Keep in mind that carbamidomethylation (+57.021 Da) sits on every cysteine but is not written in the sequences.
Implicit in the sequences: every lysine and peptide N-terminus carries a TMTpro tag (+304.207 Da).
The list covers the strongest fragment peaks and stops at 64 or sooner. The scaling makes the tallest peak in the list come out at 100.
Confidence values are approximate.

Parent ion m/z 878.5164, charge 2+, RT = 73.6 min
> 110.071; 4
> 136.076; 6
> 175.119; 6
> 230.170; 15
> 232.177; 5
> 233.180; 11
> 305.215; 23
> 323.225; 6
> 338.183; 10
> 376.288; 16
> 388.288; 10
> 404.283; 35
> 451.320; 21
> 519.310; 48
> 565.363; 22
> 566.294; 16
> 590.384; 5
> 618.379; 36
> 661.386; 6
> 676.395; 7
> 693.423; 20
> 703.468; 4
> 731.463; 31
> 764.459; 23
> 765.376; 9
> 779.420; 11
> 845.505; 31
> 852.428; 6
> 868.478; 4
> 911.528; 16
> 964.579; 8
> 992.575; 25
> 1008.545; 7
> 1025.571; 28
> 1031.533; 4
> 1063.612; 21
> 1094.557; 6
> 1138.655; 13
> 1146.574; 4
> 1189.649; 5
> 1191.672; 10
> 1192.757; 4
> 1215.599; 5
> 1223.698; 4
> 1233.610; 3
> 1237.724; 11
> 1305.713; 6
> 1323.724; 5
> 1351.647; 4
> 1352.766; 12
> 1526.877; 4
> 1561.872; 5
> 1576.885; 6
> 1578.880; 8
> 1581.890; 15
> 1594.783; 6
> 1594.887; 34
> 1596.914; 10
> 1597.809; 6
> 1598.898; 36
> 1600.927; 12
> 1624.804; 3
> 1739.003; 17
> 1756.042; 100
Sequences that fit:
* VDVINFAQNK	confident
Modified residues: only the fixed ones | Molecular formula: C67[13C]14H132N16[15N]4O22 | Mass error: +0.4 ppm | Share of listed intensity explained: 51% | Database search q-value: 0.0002 | Neutral mass: 1755.018 Da
Labelled peaks:
451.320	y1+
565.363	y2+
693.423	y3+
764.459	y4+
911.528	y5+
1025.571	y6+
1138.655	y7+
1237.724	y8+
404.283	b1+
519.310	b2+
618.379	b3+
731.463	b4+
845.505	b5+
992.575	b6+
1063.612	b7+
1191.672	b8+
1305.713	b9+
676.395	y3-NH3+
1008.545	y6-NH3+
376.288	a1+
590.384	a3+
703.468	a4+
964.579	a6+
305.215	intact tag

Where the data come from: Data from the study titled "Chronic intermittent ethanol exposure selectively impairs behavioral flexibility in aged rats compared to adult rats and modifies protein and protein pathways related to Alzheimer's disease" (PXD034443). Organism of origin: Rattus norvegicus. Recorded for this sample: material: hippocampus; time: aged (70 weeks old at start); tmt mix: ethanol gavage and water gavage rats; fraction: 12. The protein sample was treated with trypsin for digestion. Acquisition was done on Q Exactive HF.